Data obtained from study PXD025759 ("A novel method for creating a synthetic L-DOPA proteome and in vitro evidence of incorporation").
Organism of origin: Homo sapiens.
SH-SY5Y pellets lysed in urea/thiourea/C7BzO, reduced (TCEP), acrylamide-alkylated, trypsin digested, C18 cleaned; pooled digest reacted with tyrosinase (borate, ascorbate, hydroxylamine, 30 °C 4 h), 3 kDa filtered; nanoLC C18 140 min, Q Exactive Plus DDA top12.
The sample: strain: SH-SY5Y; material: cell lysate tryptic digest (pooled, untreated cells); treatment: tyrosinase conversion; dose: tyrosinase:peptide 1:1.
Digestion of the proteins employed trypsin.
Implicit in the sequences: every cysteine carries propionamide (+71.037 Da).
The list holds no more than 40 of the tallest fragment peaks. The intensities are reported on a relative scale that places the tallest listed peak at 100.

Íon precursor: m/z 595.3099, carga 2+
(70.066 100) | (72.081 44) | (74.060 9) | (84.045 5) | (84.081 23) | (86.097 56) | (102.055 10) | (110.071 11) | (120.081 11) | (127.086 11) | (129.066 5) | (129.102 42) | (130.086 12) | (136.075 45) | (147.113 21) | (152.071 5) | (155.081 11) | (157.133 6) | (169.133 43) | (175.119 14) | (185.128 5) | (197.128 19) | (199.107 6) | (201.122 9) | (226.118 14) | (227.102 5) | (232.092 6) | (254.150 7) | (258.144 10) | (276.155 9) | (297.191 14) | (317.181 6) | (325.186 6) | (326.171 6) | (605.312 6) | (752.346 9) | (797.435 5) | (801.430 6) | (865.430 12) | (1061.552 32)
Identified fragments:
70.066,immonium P
72.081,immonium V
84.045,immonium E-H2O
84.081,immonium K-NH3
86.097,immonium L/I
102.055,immonium E
127.086,int(GP-CO)
129.066,b2
129.102,y1-H2O
130.086,y1-NH3
147.113,y1
155.081,int(GP)
169.133,int(PV-CO)
197.128,int(PV)
201.122,int(SI)
226.118,b3
254.150,int(GPV)
258.144,y2-H2O
276.155,y2
297.191,a4
325.186,b4
605.312,y5
752.346,y6
801.430,y7-CH4SO
865.430,y7
1061.552,y9
Candidates: {"AGPVIM(+15.99)SIEEK": "99%"}
PTMs: oxidation on M6
Formula: C51H88N12O18S
Calculated mass: 1188.6060 Da
Explained intensity: 79%
Bonds covered: 7 of 10
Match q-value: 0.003
Measured neutral mass: 1188.605 Da
Order not shown by the fragments: A1-G2, S7-E9